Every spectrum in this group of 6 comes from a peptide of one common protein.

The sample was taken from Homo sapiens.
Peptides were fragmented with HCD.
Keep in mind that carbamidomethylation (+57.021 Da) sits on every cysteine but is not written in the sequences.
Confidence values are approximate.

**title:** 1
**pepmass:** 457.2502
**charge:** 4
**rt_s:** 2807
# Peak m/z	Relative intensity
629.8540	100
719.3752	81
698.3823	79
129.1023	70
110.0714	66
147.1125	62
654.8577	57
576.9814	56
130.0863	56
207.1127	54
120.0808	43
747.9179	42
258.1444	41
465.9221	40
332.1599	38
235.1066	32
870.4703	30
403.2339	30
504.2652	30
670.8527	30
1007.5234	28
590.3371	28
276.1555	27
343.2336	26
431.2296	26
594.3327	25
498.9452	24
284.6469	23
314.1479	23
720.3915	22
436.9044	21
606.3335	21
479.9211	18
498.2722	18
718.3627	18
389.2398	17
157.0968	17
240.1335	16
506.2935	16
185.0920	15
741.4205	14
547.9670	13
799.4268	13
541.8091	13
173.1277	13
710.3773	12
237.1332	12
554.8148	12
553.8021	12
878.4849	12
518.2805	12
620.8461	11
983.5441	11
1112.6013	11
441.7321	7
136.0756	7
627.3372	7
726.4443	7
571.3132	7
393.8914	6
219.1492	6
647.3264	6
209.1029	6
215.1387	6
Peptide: PSFVHASRLLAEEIEK
Estimated probability: 99%
Ions assigned:
immonium H 110.0714
immonium F 120.0808
y1-H2O 129.1023
y1-NH3 130.0863
y1 147.1125
a2 157.0968
b2 185.0920
SF-CO internal 207.1127
HA internal 209.1029
SF internal 235.1066
VH internal 237.1332
y2-H2O 258.1444
y2 276.1555
b5^2 284.6469
b3-H2O 314.1479
b3 332.1599
y3 389.2398
b11^3 393.8914
a4 403.2339
b4 431.2296
b12^3 436.9044
b8^2 441.7321
y12^3 465.9221
b13^3 479.9211
b9^2 498.2722
y13^3 498.9452
y4 518.2805
y9-H2O^2 541.8091
y14^3 547.9670
b10^2 554.8148
y15^3 576.9814
b11^2 590.3371
y10^2 594.3327
y11-H2O^2 620.8461
y11^2 629.8540
y5 647.3264
b12^2 654.8577
y12^2 698.3823
b13-H2O^2 710.3773
y6 718.3627
b13^2 719.3752
y13^2 747.9179

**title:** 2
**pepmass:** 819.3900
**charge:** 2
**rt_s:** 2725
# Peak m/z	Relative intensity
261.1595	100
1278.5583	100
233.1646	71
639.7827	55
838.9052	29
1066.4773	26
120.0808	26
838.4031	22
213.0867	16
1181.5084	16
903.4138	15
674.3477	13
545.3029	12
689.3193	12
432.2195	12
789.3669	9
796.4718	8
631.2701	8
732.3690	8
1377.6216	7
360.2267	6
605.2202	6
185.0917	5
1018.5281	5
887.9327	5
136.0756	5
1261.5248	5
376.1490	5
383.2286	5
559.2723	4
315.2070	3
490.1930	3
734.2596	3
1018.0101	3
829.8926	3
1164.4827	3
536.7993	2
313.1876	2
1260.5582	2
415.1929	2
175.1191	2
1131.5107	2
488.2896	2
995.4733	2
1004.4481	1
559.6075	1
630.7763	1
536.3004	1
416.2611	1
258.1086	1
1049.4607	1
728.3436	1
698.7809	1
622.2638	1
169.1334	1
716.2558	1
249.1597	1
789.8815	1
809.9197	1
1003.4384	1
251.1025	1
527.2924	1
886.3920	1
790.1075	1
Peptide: FLVPDYNDEIRQE
Estimated probability: 99%
Ions assigned:
immonium F 120.0808
immonium Y 136.0756
PD-CO internal 185.0917
PD internal 213.0867
a2 233.1646
y2-H2O 258.1086
b2 261.1595
b3 360.2267
PDY internal 376.1490
y3-NH3 415.1929
y3 432.2195
PDYN internal 490.1930
y4-H2O 527.2924
y4 545.3029
PDYND internal 605.2202
y10-H2O^2 630.7763
y10-NH3^2 631.2701
y10^2 639.7827
y5 674.3477
y11^2 689.3193
PDYNDE internal 734.2596
y6 789.3669
y7-NH3 886.3920
y7 903.4138
y8-NH3 1049.4607
y8 1066.4773
y9-NH3 1164.4827
y9 1181.5084
y10-H2O 1260.5582
y10-NH3 1261.5248
y10 1278.5583
y11 1377.6216

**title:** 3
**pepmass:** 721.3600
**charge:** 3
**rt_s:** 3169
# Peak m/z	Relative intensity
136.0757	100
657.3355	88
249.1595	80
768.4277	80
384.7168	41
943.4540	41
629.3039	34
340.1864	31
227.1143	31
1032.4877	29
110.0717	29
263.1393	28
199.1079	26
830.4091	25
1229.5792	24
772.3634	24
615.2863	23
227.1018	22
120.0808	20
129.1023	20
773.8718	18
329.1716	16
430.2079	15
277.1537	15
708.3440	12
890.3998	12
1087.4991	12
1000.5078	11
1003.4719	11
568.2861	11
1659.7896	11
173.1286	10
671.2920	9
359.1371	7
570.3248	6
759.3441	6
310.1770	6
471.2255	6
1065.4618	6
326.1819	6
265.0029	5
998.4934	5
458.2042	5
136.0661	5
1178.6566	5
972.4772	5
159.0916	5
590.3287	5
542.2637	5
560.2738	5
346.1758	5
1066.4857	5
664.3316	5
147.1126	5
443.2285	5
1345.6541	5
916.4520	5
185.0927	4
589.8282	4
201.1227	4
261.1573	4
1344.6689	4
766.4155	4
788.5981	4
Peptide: YLPELMAEKDSLDPSFVHA
Estimated probability: 90%
Ions assigned:
immonium H 110.0717
immonium F 120.0808
immonium Y 136.0757
SL-CO internal 173.1286
PS internal 185.0927
PE-CO internal 199.1079
SL internal 201.1227
PE internal 227.1018
y2 227.1143
a2 249.1595
b2 277.1537
y3 326.1819
y6^2 329.1716
LPE internal 340.1864
y8^2 443.2285
PELM internal 471.2255
y5-H2O 542.2637
y5 560.2738
PSFVH internal 568.2861
y17^3 629.3039
y6 657.3355
y13^2 708.3440
y7 772.3634
y14^2 773.8718
y15^2 830.4091
y17^2 943.4540
y9 972.4772
y10 1087.4991
y15 1659.7896

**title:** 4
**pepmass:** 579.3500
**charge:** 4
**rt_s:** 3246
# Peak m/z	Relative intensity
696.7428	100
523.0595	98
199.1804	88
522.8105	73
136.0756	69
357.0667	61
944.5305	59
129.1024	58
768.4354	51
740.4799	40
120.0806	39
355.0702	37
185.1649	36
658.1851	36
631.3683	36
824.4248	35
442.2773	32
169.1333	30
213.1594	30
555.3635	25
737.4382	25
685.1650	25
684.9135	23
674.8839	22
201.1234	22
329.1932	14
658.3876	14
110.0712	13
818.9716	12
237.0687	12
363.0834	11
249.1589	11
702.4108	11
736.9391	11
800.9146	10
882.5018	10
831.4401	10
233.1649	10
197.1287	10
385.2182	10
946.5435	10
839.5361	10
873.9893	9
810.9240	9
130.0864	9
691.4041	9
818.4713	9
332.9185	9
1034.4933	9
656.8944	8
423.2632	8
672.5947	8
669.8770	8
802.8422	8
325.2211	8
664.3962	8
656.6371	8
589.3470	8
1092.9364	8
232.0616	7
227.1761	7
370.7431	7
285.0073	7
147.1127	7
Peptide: LIPVKQYPKFNFVGKLLGPR
Estimated probability: 99%
Ions assigned:
immonium F 120.0806
immonium Y 136.0756
a2 199.1804
b2 227.1761
PVK internal 325.2211
y3 329.1932
y7^2 370.7431
y4 442.2773
y18^4 522.8105
y18^4 13C 523.0595
y5 555.3635
y16^3 631.3683
y17^3 664.3962
y18^3 696.7428
y13^2 736.9391
y7 740.4799
y14^2 818.4713
y14^2 13C 818.9716
y8 839.5361
y15-NH3^2 873.9893
y15^2 882.5018
y16^2 946.5435

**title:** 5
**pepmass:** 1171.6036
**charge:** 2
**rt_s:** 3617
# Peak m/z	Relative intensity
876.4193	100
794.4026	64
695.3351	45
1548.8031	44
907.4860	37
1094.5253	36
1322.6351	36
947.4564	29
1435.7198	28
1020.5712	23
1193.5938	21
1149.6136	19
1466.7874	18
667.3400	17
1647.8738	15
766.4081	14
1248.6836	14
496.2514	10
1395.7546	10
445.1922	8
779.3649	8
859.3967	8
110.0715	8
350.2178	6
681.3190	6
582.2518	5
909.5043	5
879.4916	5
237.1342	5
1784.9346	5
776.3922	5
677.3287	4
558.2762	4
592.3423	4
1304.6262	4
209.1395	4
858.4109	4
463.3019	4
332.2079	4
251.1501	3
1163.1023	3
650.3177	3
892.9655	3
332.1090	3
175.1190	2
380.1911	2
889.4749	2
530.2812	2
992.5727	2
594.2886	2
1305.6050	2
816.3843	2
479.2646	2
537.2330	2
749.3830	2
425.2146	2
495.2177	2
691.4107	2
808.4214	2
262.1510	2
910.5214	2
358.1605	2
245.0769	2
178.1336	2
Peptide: LSDELHVLIEVFAPPGEAYSR
Estimated probability: 99%
Ions assigned:
immonium H 110.0715
y1 175.1190
HV-CO internal 209.1395
HV internal 237.1342
DE internal 245.0769
LH internal 251.1501
y2 262.1510
SDE internal 332.1090
LHV internal 350.2178
DEL internal 358.1605
ELH internal 380.1911
y3 425.2146
b4 445.1922
LHVL internal 463.3019
DELH internal 495.2177
y4 496.2514
a5 530.2812
b5 558.2762
a6 667.3400
b6-H2O 677.3287
b6 695.3351
a7 766.4081
b7-H2O 776.3922
y7 779.3649
b7 794.4026
y8-H2O 858.4109
y8-NH3 859.3967
y8 876.4193
a8 879.4916
b8-H2O 889.4749
y16^2 892.9655
b8 907.4860
y9 947.4564
a9 992.5727
b9 1020.5712
y10 1094.5253
b10 1149.6136
y11 1193.5938
b11 1248.6836
y12-H2O 1304.6262
y12-NH3 1305.6050
y12 1322.6351
b12 1395.7546
y13 1435.7198
b13 1466.7874
y14 1548.8031
y15 1647.8738
y16 1784.9346

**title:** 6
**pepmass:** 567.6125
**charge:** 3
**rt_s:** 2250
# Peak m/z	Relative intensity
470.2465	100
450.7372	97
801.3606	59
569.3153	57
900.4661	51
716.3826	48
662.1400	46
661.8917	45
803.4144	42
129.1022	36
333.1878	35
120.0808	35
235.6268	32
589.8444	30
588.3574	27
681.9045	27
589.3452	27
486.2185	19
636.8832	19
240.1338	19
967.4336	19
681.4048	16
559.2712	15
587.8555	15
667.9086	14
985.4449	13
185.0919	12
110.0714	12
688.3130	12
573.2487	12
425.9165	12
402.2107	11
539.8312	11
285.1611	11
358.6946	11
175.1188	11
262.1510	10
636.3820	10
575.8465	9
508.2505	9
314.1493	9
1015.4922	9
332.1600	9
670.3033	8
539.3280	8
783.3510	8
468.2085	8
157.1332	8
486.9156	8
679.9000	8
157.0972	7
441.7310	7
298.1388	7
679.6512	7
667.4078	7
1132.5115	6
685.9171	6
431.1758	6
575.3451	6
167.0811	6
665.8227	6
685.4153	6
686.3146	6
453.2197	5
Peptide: (ac)-AEKDSLDPSFVHASR
Estimated probability: 99%
Ions assigned:
immonium H 110.0714
immonium F 120.0808
PS-CO internal 157.0972
PS-H2O internal 167.0811
y1 175.1188
PS internal 185.0919
y4^2 235.6268
y2 262.1510
y5^2 285.1611
PSF-H2O internal 314.1493
PSF internal 332.1600
y3 333.1878
y6^2 358.6946
y7^2 402.2107
DSLD internal 431.1758
y8-H2O^2 441.7310
y8^2 450.7372
y4-NH3 453.2197
b4-H2O 468.2085
y4 470.2465
b4 486.2185
y13^3 486.9156
y9^2 508.2505
y5 569.3153
b5 573.2487
y12^2 665.8227
y6 716.3826
b7-H2O 783.3510
b7 801.3606
y7 803.4144
y8 900.4661
b9-H2O 967.4336
b9 985.4449
y9 1015.4922
b10 1132.5115

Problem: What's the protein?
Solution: KH domain-containing, RNA-binding, signal transduction-associated protein 2 (KHDRBS2, Q5VWX1).

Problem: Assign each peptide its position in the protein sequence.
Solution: YLPELMAEKDSLDPSFVHA (6-24), AEKDSLDPSFVHASR (12-26), PSFVHASRLLAEEIEK (19-34), LIPVKQYPKFNFVGKLLGPR (65-84), LSDELHVLIEVFAPPGEAYSR (127-147), FLVPDYNDEIRQE (158-170).

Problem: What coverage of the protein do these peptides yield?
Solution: 83 of 349 amino acid residues (24%).